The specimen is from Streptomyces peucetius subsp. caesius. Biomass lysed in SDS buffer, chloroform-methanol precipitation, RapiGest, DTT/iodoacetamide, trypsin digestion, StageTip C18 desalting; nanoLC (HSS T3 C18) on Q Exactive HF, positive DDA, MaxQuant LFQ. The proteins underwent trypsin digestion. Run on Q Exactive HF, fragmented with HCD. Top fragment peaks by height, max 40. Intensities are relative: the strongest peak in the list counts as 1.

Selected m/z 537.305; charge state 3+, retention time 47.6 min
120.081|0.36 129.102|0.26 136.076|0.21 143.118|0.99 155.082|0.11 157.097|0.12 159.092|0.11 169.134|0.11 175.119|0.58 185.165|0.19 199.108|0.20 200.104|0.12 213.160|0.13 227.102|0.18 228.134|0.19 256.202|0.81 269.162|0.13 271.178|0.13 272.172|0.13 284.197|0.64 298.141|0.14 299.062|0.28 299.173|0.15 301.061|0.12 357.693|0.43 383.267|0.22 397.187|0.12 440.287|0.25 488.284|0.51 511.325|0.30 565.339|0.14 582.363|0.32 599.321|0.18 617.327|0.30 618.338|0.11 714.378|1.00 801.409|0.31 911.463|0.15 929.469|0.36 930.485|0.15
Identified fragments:
175.119 y1 +R
488.284 y4 +ALE
617.327 y5 +E
714.378 y6 +P
357.693 y6++
801.409 y7 +S
929.469 y9 +GA
284.197 b2 +[Carbamidomethyl]-LL
383.267 b3 +V
440.287 b4 +G
511.325 b5 +A
582.363 b6 +A
599.321 y5-H2O
911.463 y9-H2O
143.118 a1
256.202 a2
129.102 internal-VG-CO
157.097 internal-VG
185.165 internal-LV-CO
199.108 internal-PE-CO
200.104 internal-GAA
213.160 internal-LV
227.102 internal-PE
228.134 internal-VGA
298.141 internal-PEA
299.173 internal-VGAA
Peptide: [Carbamidomethyl]-LLVGAAVGASPEALER [75%]
Observed mass: 1608.893 Da